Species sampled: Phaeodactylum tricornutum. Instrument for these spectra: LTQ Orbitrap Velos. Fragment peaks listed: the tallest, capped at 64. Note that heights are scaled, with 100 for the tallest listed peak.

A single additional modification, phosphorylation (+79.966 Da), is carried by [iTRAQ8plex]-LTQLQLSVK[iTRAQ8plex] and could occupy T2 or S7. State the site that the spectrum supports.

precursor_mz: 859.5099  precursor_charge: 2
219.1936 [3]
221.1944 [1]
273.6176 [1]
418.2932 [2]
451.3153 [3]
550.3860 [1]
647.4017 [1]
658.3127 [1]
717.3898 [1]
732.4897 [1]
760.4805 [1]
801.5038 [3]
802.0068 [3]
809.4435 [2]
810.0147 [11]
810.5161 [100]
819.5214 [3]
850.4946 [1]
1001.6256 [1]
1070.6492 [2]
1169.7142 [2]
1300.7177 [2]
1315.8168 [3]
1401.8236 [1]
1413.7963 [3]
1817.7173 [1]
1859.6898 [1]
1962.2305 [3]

The residue carrying it is S7: [iTRAQ8plex]-LTQLQLS[Phospho]VK[iTRAQ8plex]. The observation of y3 at 717.3898, b4 at 760.4805 and b6 at 1001.6256 is consistent with S7 and inconsistent with T2.

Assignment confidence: confident
Assignments:
810.5161 precursor-H3PO4++
451.3153 y1
1169.7142 b8-H3PO4
1070.6492 b7-H3PO4
418.2932 b1
1300.7177 y8
550.3860 y2
732.4897 y4-H3PO4
850.4946 precursor-H2O++
760.4805 b4
1001.6256 b6
717.3898 y3
647.4017 b3